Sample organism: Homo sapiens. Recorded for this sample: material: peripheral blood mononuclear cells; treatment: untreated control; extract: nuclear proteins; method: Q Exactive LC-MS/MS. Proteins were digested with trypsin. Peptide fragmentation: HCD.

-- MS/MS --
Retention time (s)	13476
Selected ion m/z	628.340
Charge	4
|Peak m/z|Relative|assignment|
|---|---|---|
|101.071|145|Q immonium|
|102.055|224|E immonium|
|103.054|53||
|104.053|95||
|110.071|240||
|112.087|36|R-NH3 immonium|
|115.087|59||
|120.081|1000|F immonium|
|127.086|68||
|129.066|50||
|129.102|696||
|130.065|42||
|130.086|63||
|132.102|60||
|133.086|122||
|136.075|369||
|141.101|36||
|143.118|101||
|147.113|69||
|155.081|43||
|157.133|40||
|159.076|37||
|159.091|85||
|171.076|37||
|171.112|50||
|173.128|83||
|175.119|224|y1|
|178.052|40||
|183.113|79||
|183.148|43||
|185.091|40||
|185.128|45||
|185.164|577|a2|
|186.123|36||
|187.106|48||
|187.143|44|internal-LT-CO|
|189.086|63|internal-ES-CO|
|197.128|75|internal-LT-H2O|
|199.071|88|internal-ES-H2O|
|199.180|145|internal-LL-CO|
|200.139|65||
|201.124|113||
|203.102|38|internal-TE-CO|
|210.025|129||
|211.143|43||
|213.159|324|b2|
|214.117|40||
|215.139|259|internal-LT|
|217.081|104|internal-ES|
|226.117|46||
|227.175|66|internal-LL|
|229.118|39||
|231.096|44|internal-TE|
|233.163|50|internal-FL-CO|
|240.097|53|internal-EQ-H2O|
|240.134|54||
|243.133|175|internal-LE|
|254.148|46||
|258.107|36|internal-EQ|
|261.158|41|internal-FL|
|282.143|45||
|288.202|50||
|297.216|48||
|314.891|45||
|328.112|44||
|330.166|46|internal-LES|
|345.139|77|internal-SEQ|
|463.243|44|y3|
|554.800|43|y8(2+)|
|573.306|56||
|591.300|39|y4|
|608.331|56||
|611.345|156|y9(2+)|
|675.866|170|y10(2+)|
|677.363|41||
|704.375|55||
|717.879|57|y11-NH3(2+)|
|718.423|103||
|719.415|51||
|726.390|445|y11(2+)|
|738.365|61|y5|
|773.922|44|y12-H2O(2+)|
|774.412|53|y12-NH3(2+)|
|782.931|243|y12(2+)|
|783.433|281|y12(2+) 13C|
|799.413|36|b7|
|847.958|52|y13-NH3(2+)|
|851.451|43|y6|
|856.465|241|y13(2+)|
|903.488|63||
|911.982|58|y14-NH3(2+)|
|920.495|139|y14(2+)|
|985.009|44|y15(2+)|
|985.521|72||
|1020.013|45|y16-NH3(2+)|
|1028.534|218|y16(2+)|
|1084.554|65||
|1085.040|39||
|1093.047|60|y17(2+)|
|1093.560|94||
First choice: VLLESEQFLTELTRLFQKC(+57.02)R
P(correct): 99%
Mods: carbamidomethylation on C19; Bond coverage: 16 of 19